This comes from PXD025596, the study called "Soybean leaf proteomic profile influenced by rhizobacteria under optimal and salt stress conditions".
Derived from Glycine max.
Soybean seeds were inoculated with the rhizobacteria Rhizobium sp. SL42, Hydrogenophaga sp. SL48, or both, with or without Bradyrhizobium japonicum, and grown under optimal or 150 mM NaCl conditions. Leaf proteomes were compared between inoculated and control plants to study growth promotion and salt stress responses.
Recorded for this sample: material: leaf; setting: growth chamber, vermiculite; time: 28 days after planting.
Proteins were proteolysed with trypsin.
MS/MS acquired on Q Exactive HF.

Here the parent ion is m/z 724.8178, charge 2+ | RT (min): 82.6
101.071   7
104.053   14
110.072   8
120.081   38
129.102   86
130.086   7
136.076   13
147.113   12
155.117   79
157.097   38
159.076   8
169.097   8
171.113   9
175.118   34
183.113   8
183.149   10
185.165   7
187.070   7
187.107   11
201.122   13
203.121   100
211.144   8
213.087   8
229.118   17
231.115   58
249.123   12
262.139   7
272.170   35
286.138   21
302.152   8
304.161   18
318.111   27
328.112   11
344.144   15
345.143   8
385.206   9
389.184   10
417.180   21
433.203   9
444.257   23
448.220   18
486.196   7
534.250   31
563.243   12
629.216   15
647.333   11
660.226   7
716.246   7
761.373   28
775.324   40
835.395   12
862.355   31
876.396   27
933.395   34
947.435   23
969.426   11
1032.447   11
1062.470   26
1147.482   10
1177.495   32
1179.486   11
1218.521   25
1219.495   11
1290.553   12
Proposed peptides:
1. VMADVASPDDWDK [good]
Chemical formula: C62H93N15O23S
Matched intensity: 45%
Labelled peaks:
* 203.121 = a2
* 129.102 = y1-H2O
* 231.115 = b2
* 775.324 = y6
* 933.395 = y8
* 862.355 = y7
* 318.111 = int MAD
* 1218.521 = y11
* 417.180 = b4
* 286.138 = int ADV
* 448.220 = y3
* 629.216 = int PDDWD
* 104.053 = immonium M
* 147.113 = y1
* 563.243 = y4
* 328.112 = int PDD
* 1032.447 = y9
* 389.184 = a4
* 1147.482 = y10
* 302.152 = b3
* 130.086 = y1-NH3
* 262.139 = y2